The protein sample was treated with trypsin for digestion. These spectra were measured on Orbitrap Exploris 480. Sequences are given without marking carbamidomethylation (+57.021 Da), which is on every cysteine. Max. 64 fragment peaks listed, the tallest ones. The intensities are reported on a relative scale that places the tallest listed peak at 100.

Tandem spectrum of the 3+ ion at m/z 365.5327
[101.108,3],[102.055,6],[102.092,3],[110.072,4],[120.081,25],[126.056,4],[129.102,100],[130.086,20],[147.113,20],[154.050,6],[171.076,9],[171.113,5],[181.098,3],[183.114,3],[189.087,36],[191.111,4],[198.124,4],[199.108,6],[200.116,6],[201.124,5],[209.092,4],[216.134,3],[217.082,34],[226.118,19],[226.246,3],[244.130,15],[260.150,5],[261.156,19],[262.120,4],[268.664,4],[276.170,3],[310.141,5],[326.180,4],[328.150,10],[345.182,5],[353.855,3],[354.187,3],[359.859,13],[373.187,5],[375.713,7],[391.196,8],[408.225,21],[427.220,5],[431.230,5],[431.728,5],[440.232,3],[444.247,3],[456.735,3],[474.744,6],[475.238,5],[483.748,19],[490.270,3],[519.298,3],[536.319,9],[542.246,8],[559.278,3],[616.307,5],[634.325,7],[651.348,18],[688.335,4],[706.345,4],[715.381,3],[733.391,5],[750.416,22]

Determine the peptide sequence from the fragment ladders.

Given a precursor m/z of 365.5327 and a charge of 3+, the neutral mass equals 1093.576 Da.

Here is the y series, read from the C-terminus and starting from water plus a proton (19.018):
y1 147.113: +128.095 = K
y2 261.156: +114.043 = N
y3 408.225: +147.069 = F
y4 536.319: +128.094 = K
y5 651.348: +115.029 = D
y6 750.416: +99.068 = V
Remaining mass between the last y ion and MH+: 344.17 = an open gap

The b series is read from the N-terminus and starts from a proton (1.007):
b2 216.134: +215.127 = perhaps K + S (order unknown)
b3 345.182: +129.048 = E
b4 444.247: +99.065 = V
b5 559.278: +115.031 = D

Sequence with mass gaps: [215.127 Da]EVDKFNK.

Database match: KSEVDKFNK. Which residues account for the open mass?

215.127: KS, 215.127 by calculation
Whole peptide: calculated 1093.577 Da, measured 1093.576.

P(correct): 99%
Fragment assignments: 147.113 = y(1), 261.156 = y(2), 408.225 = y(3), 536.319 = y(4), 268.664 = y(4)++, 651.348 = y(5), 326.180 = y(5)++, 750.416 = y(6), 375.713 = y(6)++, 440.232 = y(7)++, 483.748 = y(8)++, 216.134 = b(2), 345.182 = b(3), 444.247 = b(4), 559.278 = b(5), 474.744 = b(8)++, 129.102 = y(1)-H2O, 130.086 = y(1)-NH3, 244.130 = y(2)-NH3, 391.196 = y(3)-NH3, 519.298 = y(4)-NH3, 260.150 = y(4)-NH3++, 634.325 = y(5)-NH3, 733.391 = y(6)-NH3, 431.230 = y(7)-H2O++, 475.238 = y(8)-NH3++, 198.124 = b(2)-H2O, 199.108 = b(2)-NH3, 328.150 = b(3)-NH3, 427.220 = b(4)-NH3, 542.246 = b(5)-NH3, 101.108 = a(1), 359.859 = precursor-NH3+++, 189.087 = SE-CO internal, 217.082 = SE internal, 262.120 = FN internal, 276.170 = KF internal, 490.270 = VDKF internal, 102.055 = E immonium, 120.081 = F immonium, 431.728 = y(7)-H2O++ M+1